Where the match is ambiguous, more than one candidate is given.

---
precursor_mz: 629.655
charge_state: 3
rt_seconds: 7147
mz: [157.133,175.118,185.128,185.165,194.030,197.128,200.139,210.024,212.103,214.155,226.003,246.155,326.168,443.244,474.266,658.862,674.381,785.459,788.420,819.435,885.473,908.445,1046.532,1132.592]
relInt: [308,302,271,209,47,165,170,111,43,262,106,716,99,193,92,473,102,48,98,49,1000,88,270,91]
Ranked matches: {"QITAASASGNTPNSLLDAR": "90%"}
Molecular formula: C77H131N25O30
Source protein: Flagellar hook-associated protein 1 (flgK, Q88ES2)
Residues: 182-200
Peak assignments: 175.118 = y1 | 212.103 = int PN | 214.155 = a2 | 246.155 = y2 | 326.168 = b3-17 | 443.244 = y8^2 | 474.266 = y4 | 674.381 = y6 | 788.420 = y7 | 885.473 = y8

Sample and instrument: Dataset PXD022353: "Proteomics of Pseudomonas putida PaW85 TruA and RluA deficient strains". The sample was taken from Pseudomonas putida KT2440. Recorded for this sample: strain: PaW85 (KT2440 isogenic); material: whole cells; genotype: wild type; medium: M9 glucose + casamino acids; time: mid-log phase. Digestion enzyme: trypsin. Recorded on LTQ Orbitrap XL.